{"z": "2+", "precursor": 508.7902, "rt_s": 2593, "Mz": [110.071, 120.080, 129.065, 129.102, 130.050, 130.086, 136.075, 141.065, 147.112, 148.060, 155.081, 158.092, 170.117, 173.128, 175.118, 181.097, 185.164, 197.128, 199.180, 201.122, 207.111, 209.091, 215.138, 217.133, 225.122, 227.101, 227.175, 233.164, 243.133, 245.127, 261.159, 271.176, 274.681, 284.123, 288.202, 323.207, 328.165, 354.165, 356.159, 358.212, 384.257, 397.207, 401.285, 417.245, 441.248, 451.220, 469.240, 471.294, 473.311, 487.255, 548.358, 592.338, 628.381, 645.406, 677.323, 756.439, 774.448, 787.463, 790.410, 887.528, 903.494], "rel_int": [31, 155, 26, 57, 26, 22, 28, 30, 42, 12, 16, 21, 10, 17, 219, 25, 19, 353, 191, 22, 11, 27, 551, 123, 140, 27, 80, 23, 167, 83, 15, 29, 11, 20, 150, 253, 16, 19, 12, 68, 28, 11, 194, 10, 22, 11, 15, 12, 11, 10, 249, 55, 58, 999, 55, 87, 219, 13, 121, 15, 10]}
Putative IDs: {"ELEPFLLR": "very strong"}
Precursor mass error: -4.3 ppm
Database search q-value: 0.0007
Source protein: Chromodomain-helicase-DNA-binding protein 1 (CHD1, O14646)
Observed mass: 1015.566 Da
What each peak is: immonium F at 120.080 | y1-NH3 at 158.092 | y1 at 175.118 | internal-LL-CO at 199.180 | internal-EP-H2O at 209.091 | a2 at 215.138 | internal-PF-CO at 217.133 | b2-H2O at 225.122 | internal-EP at 227.101 | internal-LL at 227.175 | internal-FL-CO at 233.164 | b2 at 243.133 | internal-PF at 245.127 | internal-FL at 261.159 | y2-NH3 at 271.176 | y4++ at 274.681 | y2 at 288.202 | y5++ at 323.207 | b3-H2O at 354.165 | internal-PFL at 358.212 | y3-NH3 at 384.257 | y3 at 401.285 | b4-H2O at 451.220 | internal-PFLL at 471.294 | internal-LEPF at 487.255 | y4 at 548.358 | y5-NH3 at 628.381 | y5 at 645.406 | y6-H2O at 756.439 | y6 at 774.448 | y7 at 887.528

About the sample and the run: Sample species: Homo sapiens. Recorded for this sample: strain: A549; material: cell lysate immunoprecipitate; genotype: FGFR3 overexpression; extract: anti-FLAG immunoprecipitation. Protein cleavage by trypsin. Instrument: Orbitrap Exploris 480, HCD.